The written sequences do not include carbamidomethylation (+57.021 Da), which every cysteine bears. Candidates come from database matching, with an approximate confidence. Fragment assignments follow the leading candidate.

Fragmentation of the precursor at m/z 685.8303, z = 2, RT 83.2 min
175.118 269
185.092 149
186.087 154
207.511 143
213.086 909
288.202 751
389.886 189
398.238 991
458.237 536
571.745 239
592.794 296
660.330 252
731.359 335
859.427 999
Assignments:
- 175.118: y1+
- 288.202: y2+
- 660.330: y6+
- 731.359: y7+
- 859.427: y9+
- 592.794: y12++
- 185.092: internal-DP-CO
- 213.086: internal-DP
Possible peptides:
#1 ADPDLGAAEGADLR, strong, 90%
Error: -1.0 ppm; Intensity explained: 64%; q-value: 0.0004; Protein match: tRNA pseudouridine synthase D (truD, Q9HY04); Protein positions: 101-114

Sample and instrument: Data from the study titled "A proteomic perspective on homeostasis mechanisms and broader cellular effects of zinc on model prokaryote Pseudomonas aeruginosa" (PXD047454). In terms of species, the sample is from Pseudomonas aeruginosa PAO1. Experimental condition: material: cells; medium: M9 minimal medium; time: 16 h (mid-log phase). Cleavage enzyme: trypsin. These spectra were measured on Q Exactive.